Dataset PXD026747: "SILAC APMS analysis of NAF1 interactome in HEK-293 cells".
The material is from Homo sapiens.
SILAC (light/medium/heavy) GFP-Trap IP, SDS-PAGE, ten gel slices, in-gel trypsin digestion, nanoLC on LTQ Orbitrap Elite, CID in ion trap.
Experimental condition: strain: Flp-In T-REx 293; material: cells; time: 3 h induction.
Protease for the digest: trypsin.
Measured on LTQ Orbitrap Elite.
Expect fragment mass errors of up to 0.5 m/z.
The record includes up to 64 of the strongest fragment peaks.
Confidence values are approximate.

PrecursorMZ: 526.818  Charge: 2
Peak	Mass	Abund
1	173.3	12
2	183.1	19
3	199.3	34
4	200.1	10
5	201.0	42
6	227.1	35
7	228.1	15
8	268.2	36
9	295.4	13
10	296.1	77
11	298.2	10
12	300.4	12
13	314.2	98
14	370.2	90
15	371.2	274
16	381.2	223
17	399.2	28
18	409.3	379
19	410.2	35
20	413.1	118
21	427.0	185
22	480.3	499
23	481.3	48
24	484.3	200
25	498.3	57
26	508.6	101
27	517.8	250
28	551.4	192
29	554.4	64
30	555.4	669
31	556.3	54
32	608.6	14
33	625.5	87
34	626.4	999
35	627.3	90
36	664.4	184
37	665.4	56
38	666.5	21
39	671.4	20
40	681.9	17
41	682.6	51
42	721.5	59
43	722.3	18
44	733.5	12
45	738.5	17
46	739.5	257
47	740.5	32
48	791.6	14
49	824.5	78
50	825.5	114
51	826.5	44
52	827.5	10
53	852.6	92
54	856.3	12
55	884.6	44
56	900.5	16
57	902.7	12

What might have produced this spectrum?
EALLAALGYK[Label:2H(4)]
Confidence: 99%
Lower-ranked matches: none close

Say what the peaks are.
201.0 is b2 | 296.1 is b3-H2O | 314.2 is y2 or b3 | 370.2 is y7^2+ | 371.2 is y3 | 399.2 is a4 | 409.3 is b4-H2O | 410.2 is b4-H2O isotope | 427.0 is y8^2+ | 480.3 is b5-H2O | 484.3 is y4 | 498.3 is b5 | 517.8 is p-H2O^2+ | 551.4 is b6-H2O | 555.4 is y5 | 556.3 is y5 isotope | 626.4 is y6 | 627.3 is y6 isotope | 664.4 is b7-H2O | 682.6 is b7 | 739.5 is y7 | 740.5 is y7 isotope | 852.6 is y8 | 884.6 is b9-H2O

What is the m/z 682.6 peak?
Peak m/z 682.6 -> b7: the first 7 residues (EALLAAL), charge 1+.

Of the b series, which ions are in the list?
b2, b5 and b7.